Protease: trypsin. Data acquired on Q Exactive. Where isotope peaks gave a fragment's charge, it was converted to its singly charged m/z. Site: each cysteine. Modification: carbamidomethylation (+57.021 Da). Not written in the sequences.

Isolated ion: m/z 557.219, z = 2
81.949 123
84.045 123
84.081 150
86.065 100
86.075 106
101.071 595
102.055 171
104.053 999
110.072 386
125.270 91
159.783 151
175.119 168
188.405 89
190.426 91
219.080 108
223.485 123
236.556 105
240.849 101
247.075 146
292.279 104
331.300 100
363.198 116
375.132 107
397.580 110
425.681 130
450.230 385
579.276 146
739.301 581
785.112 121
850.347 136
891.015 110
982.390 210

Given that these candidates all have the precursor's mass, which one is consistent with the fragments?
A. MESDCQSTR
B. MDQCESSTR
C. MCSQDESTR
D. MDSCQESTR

MDQCESSTR, option B. A count of matched b and y ions gives 3 for A, 8 for B, 3 for C and 4 for D.

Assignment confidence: 99%
Peak labels:
175.119: y1
363.198: y3
450.230: y4
579.276: y5
739.301: y6
982.390: y8
247.075: b2
375.132: b3
219.080: a2
84.045: immonium E-H2O
101.071: immonium Q
102.055: immonium E
104.053: immonium M